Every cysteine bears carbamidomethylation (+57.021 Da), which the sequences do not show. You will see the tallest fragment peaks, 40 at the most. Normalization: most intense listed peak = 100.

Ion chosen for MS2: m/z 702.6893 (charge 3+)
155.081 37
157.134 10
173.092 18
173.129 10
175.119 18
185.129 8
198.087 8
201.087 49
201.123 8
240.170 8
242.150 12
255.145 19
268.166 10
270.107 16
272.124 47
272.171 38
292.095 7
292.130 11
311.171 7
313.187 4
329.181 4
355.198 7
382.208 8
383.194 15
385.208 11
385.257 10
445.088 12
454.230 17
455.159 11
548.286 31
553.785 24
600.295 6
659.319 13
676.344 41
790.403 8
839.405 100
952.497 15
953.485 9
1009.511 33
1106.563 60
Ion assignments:
- 175.119: y1 +R
- 272.171: y2 +P
- 385.257: y3 +L
- 548.286: y4 +M(diox)
- 676.344: y5 +Q
- 839.405: y6 +Y
- 952.497: y7 +L
- 1009.511: y8 +G
- 1106.563: y9 +P
- 553.785: y9^2
- 953.485: y17^2
- 201.087: b2 +AE
- 272.124: b3 +A
- 385.208: b4 +L
- 600.295: b6 +QS
- 255.145: y2-NH3
- 659.319: y5-NH3
- 173.092: a2
- 155.081: int PG
- 157.134: int AL-CO
- 173.129: int SI-CO
- 185.129: int AL
- 201.123: int SI
- 242.150: int LQ
- 268.166: int PGL
- 270.107: int DPG
- 292.095: int QM(diox)
- 292.130: int YQ
- 311.171: int LQS-H2O
- 313.187: int ALQ
- 329.181: int LQS
- 383.194: int DPGL
- 455.159: int YQM(diox)
Sequence: AEALQSIATDPGLYQM(diox)LPR
ID confidence: 90%
Other contenders: -
PTMs: dioxidation on M16
Elemental formula: C91H148N24O31S
Error: -0.1 ppm
Share of listed intensity explained: 91%
Bond coverage: 13 of 18
Observed mass: 2105.046 Da
Order taken from the database: A1-E2, Q5-S6, I7-D10

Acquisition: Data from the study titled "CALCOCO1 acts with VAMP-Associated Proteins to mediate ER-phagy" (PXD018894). The origin of the sample is Homo sapiens. Digestion protease: trypsin. Instrument used: Q Exactive. Fragmentation used: HCD.